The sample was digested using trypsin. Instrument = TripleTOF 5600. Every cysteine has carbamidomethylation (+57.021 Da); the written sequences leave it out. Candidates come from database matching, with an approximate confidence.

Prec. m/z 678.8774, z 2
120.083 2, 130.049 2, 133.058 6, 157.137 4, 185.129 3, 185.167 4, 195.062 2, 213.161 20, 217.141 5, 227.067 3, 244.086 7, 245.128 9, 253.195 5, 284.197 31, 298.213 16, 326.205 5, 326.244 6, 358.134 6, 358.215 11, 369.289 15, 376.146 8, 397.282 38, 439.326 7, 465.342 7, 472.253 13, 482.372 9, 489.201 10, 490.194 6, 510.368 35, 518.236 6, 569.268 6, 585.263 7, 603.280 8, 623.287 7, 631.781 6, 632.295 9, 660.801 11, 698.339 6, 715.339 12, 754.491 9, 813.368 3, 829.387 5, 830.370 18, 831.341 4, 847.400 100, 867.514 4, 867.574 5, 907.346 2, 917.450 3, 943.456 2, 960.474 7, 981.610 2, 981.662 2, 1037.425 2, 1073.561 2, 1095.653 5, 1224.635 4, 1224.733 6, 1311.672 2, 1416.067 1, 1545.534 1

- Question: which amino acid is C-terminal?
  Asparagine, i.e. N.

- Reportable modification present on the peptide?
  Negative.

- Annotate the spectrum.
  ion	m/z
y3	376.146
y4	490.194
y5	603.280
y7	847.400
y8	960.474
y9	1073.561
b2	213.161
b3	284.197
b4	397.282
b5	510.368
b7	754.491
b8	867.574
b9	981.610
b10	1095.653
y3-H2O	358.134
y5-H2O	585.263
y7-H2O	829.387
y7-NH3	830.370
y8-NH3	943.456
a2	185.167
a4	369.289
a5	482.372
int(LA)	185.129
int(PF)	245.128
int(LAL)	298.213
int(LPF)	358.215
int(PFLNNE)	715.339
F immonium	120.083

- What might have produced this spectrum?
  VLALLPFLNNEN, 0.99